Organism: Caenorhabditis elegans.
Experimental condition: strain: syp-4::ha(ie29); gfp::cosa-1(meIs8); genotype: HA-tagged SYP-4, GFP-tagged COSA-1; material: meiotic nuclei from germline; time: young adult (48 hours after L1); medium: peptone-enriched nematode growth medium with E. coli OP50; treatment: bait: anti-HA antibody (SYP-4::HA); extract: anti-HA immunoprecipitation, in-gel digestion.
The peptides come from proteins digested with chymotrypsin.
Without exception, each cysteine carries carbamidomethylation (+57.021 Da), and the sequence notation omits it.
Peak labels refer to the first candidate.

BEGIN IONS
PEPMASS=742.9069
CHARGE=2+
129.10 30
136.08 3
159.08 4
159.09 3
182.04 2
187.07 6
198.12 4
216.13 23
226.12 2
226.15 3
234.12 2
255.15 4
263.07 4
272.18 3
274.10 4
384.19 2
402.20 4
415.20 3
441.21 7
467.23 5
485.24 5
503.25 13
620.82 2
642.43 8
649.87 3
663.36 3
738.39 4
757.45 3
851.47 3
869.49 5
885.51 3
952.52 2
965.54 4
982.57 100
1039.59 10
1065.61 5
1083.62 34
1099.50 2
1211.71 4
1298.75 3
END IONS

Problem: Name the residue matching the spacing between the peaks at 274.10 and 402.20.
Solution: The residue matching the gap of 128.10 is lysine (K), residue mass 128.09.

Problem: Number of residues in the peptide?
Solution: It has 13 residues.

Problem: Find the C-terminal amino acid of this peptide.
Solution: Leucine or isoleucine, i.e. L/I.

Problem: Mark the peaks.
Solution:
642.43  y5
757.45  y6 +D
885.51  y7 +Q
982.57  y8 +P
1083.62  y9 +T
1211.71  y10 +K
1298.75  y11 +S
649.87  y11++
187.07  b2 +DA
274.10  b3 +S
402.20  b4 +K
503.25  b5 +T
620.82  b11++
965.54  y8-NH3
1065.61  y9-H2O
384.19  b4-H2O
485.24  b5-H2O
159.08  a2
198.12  internal PQ-CO
216.13  internal SK
226.12  internal PQ
738.39  internal PQDRLQ

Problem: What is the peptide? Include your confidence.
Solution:
1. DASKTPQDRLQLL	99%

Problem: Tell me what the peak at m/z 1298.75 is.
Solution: m/z 1298.75 corresponds to y11, i.e. the last 11 residues (SKTPQDRLQLL), charge 1+.